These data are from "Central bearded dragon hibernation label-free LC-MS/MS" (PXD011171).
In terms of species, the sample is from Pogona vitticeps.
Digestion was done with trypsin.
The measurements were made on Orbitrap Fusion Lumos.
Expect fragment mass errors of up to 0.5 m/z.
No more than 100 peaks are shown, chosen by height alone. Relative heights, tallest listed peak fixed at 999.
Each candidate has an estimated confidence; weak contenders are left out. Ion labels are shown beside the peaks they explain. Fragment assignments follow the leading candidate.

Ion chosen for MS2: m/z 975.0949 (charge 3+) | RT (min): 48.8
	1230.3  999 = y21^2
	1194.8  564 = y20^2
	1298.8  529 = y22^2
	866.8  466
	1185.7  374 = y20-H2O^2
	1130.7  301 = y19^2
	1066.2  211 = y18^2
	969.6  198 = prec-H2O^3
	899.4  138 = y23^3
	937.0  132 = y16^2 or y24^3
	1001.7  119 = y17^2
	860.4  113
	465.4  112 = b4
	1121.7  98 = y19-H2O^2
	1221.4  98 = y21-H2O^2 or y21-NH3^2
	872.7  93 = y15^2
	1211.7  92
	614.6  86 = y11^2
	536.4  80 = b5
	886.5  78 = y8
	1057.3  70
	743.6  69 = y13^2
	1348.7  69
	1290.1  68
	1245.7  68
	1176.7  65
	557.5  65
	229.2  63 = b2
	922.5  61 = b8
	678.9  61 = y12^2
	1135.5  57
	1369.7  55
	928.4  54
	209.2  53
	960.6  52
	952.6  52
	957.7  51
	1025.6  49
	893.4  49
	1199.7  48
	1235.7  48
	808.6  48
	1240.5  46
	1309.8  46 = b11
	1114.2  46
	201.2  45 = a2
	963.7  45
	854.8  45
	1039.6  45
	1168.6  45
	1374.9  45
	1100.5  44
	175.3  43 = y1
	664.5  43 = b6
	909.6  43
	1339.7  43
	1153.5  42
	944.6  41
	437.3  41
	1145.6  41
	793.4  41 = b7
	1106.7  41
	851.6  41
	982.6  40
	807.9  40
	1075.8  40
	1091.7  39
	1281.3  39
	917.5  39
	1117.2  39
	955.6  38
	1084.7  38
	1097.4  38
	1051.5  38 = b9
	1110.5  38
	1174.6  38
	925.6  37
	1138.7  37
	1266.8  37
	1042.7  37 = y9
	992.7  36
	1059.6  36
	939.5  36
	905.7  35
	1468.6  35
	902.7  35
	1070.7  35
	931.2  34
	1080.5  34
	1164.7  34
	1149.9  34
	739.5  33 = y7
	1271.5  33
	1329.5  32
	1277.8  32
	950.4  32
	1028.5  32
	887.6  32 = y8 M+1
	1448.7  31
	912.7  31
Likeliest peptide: DLVHAQEEEEEEEEGQRFYAGGSER (99%)
Modified residues: none
Molecular formula: C121H179N35O50
Calculated mass: 2922.2540 Da
Precursor mass error: +3.0 ppm
Cleavages seen: 17 of 24
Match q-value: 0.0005
Protein: NSFL1 cofactor p47 (NSFL1C, A0ABM5G510)
Organism: Pogona vitticeps
Precursor neutral mass: 2922.263 Da
Stretches of unproven order: D1-L2, G15-Q16, Y19-E24